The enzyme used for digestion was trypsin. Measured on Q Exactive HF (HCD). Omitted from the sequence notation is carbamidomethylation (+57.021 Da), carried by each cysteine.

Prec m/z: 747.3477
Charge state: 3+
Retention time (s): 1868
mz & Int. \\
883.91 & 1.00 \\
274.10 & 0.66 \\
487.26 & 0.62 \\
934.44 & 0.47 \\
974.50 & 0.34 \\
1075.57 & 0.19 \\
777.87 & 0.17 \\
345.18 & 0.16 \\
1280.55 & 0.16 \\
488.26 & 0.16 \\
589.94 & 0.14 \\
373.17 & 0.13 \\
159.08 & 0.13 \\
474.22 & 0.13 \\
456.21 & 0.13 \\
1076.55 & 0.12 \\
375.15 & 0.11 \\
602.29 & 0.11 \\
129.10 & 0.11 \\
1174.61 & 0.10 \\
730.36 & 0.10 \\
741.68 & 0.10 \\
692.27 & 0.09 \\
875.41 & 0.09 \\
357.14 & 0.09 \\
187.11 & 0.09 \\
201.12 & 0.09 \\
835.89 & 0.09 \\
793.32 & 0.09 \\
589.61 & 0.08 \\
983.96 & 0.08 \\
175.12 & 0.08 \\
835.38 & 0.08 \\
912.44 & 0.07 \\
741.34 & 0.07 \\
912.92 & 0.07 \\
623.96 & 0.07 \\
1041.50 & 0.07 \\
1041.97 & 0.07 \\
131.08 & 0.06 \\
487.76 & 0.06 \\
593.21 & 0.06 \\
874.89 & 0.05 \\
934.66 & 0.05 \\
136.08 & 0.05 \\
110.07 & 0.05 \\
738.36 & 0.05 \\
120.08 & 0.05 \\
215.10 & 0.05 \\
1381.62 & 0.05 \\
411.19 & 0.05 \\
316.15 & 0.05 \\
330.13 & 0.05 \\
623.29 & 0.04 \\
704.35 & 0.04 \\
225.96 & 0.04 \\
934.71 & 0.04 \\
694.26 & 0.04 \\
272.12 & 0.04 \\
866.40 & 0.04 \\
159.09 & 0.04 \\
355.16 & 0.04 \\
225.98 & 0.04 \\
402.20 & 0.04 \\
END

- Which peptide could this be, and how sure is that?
  1. TGDVTPDGCYVTPFKDPNTR - 99%

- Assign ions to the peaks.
  y1+ = 175.12 | y4+ = 487.26 | y5+ = 602.29 | y8+ = 974.50 | y8++ = 487.76 | y9+ = 1075.57 | y10+ = 1174.61 | y13++ = 777.87 | y14++ = 835.38 | y15++ = 883.91 | y16++ = 934.44 | y17++ = 983.96 | y18++ = 1041.50 | b2+ = 159.08 | b3+ = 274.10 | b4+ = 373.17 | b5+ = 474.22 | y15-H2O++ = 874.89 | y15-NH3++ = 875.41 | b4-H2O+ = 355.16 | b5-H2O+ = 456.21 | a2+ = 131.08 | a4+ = 345.18 | parent-H2O+++ = 741.34 | parent-NH3+++ = 741.68 | int. DV-CO = 187.11 | int. VT = 201.12 | int. DV = 215.10 | int. DVT = 316.15 | int. PDGCY = 593.21 | int. PDGCYV = 692.27 | immonium F = 120.08 | immonium Y = 136.08 | y14++ 13C = 835.89

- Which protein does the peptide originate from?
  Acyl-coenzyme A oxidase (F2P81_002155, A0A6A4TDG2), residues 269 to 288; number of other genes with the same peptide: 2.

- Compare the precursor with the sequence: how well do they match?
  A theoretical m/z of 747.3478 puts the error at -0.1 ppm.

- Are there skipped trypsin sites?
  The sequence shows 1: after K15.